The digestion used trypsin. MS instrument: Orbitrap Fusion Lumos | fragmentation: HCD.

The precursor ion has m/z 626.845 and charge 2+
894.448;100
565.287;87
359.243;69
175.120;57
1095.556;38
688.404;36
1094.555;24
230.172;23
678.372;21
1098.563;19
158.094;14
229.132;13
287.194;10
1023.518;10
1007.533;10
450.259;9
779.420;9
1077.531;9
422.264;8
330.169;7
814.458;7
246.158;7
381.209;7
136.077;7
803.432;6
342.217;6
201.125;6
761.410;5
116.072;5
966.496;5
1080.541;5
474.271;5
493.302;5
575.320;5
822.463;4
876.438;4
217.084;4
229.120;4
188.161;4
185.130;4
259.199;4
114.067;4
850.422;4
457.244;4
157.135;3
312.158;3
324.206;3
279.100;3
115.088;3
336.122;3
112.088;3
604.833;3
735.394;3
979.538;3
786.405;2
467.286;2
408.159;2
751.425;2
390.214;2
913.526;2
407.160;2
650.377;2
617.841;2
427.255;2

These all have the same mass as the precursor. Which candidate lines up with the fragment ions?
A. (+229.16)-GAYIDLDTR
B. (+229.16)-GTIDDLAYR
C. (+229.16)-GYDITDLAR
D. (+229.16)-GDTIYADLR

C, which is (+229.16)-GYDITDLAR. b and y ions with a match: 3 for A, 3 for B, 15 for C and 5 for D.

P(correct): 0.99
Peak annotations:
ion	m/z
Imm-R-17	112.09
Imm-Y	136.08
int LA-28	157.14
y1-17	158.09
y1	175.12
int LA	185.13
int DI-28	201.13
int TD	217.08
int DI	229.12
y2-17	229.13
tag ion	230.17
y2	246.16
a1	259.20
int YD	279.10
b1	287.19
int DIT-18	312.16
int DIT	330.17
y3-17	342.22
y3	359.24
a2	422.26
b2	450.26
y4-17	457.24
y4	474.27
b3	565.29
y5	575.32
precursor-18^2+	617.84
a4	650.38
b4	678.37
y6	688.40
a5	751.43
b5-18	761.41
b5	779.42
y7-17	786.41
y7	803.43
b6-18	876.44
b6	894.45
y8	966.50
a7	979.54
b7	1007.53